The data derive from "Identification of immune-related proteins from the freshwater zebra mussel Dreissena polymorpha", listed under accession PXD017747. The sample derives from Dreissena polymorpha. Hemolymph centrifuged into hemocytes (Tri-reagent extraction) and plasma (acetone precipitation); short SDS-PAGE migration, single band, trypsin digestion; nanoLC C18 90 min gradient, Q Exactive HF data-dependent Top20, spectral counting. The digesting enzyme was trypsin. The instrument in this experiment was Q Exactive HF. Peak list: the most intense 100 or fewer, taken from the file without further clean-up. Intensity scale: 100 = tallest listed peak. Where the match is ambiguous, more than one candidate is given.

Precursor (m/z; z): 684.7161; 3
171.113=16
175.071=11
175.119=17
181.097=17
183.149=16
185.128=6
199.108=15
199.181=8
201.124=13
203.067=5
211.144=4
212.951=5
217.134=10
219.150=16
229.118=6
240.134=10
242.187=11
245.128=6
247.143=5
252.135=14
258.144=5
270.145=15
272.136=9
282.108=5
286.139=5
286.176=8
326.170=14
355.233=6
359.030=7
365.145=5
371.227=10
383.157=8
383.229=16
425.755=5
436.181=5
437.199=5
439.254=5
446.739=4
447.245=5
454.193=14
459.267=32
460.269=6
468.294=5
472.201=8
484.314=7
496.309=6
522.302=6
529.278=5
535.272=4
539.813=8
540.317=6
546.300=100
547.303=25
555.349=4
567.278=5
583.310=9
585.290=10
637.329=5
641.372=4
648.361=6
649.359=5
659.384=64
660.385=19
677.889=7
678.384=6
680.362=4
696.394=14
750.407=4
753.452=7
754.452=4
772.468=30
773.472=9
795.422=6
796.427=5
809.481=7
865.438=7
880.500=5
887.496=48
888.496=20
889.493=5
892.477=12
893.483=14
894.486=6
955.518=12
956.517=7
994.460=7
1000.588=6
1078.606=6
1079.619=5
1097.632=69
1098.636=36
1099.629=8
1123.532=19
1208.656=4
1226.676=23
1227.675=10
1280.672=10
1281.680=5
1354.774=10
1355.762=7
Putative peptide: DSPTAIIKEPIDIISGINR
Probability correct: 0.99
Precursor error: +0.1 ppm; Protein: Succinate--CoA ligase [ADP-forming] subunit beta, mitochondrial (DPMN_137874, A0A9D4G698); Residues: 183-201; Observed mass: 2051.126 Da; Order not shown by the fragments: D1-S2, P3-A5, G16-N18
Annotation: 175.119 y1, 459.267 y4, 546.300 y5, 659.384 y6, 772.468 y7, 887.496 y8, 1000.588 y9, 1097.632 y10, 1226.676 y11, 1354.774 y12, 677.889 y12++, 203.067 b2, 472.201 b5, 585.290 b6, 955.518 b9, 1280.672 b12, 272.136 y2-NH3, 529.278 y5-NH3, 641.372 y6-H2O, 1208.656 y11-H2O, 282.108 b3-H2O, 383.157 b4-H2O, 454.193 b5-H2O, 567.278 b6-H2O, 680.362 b7-H2O, 175.071 a2, 171.113 internal GI, 181.097 internal PT-H2O, 183.149 internal PI-CO, 185.128 internal AI, 199.108 internal PT, 201.124 internal IS, 211.144 internal PI, 229.118 internal ID, 240.134 internal KE-H2O, 242.187 internal IK, 252.135 internal PTA-H2O, 258.144 internal KE, 270.145 internal PTA, 286.139 internal SPT, 286.176 internal TAI, 326.170 internal PID, 371.227 internal IKE, 383.229 internal PTAI, 439.254 internal PIDI, 484.314 internal IIKE, 460.269 y4 13C, 547.303 y5 13C, 660.385 y6 13C, 773.472 y7 13C, 888.496 y8 13C, 889.493 y8 13C2, 956.517 b9 13C, 1098.636 y10 13C, 1227.675 y11 13C, 1281.680 b12 13C